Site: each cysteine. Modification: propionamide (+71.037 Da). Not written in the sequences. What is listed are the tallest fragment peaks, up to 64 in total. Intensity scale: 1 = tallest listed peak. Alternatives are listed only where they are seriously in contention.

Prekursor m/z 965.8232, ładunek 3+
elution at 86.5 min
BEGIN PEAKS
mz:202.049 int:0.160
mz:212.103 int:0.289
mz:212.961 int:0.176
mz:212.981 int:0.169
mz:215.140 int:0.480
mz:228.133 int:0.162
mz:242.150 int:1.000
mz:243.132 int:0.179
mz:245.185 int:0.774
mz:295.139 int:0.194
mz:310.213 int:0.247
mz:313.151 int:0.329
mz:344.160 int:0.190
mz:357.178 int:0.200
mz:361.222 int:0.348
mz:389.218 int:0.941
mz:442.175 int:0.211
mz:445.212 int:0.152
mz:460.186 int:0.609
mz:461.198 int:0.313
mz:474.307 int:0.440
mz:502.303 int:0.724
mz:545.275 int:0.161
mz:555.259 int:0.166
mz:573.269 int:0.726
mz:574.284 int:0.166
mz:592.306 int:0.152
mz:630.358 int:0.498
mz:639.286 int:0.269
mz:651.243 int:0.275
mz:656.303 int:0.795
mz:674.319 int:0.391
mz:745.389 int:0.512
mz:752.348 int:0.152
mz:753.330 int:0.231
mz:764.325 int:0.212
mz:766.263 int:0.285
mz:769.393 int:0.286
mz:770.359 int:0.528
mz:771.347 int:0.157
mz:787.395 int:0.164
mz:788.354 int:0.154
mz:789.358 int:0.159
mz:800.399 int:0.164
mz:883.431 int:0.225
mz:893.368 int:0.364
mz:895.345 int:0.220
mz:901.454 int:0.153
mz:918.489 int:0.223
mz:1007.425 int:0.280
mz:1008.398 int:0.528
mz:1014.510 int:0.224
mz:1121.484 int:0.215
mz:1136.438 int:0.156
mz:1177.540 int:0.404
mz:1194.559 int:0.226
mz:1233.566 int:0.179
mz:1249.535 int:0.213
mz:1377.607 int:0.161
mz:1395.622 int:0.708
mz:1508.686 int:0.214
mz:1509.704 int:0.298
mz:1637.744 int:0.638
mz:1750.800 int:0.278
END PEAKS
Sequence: GLAFIQDPDGYW[Dioxidation]IEILNPNTM[Oxidation]ITII, probable
Chemical formula: C133H203N29O41S; Calculated mass: 2894.4412 Da; Explained intensity: 56%; Protein match: Lactoylglutathione lyase (GLO1, A4FUZ1); Observed mass: 2894.448 Da
Fragment assignments: b(3) 242.150; y(2) 245.185; PNT-H2O internal 295.139; PNT internal 313.151; IQD internal 357.178; a(4) 361.222; b(4) 389.218; PNTM[Oxidation] internal 460.186; W[Dioxidation]IE internal 461.198; a(5) 474.307; b(5) 502.303; PNTM[Oxidation]I internal 573.269; W[Dioxidation]IEI internal 574.284; b(6) 630.358; PDGYW[Dioxidation] internal 651.243; PNTM[Oxidation]IT internal 674.319; b(7) 745.389; PDGYW[Dioxidation]I internal 764.325; y(8)-NH3 901.454; y(8) 918.489; y(9)-H2O 1014.510; b(11) 1177.540; b(12)-H2O 1377.607; b(12) 1395.622; b(13) 1508.686; b(14) 1637.744; b(15) 1750.800

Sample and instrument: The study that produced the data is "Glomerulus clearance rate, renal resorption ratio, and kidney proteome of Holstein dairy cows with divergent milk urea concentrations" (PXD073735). The material is from Bos taurus. Recorded for this sample: strain: German Holstein; material: kidney cortex and medulla; medium: total mixed ration, 15% crude protein. Enzymatic digestion was performed using trypsin. Instrument used: Q Exactive HF.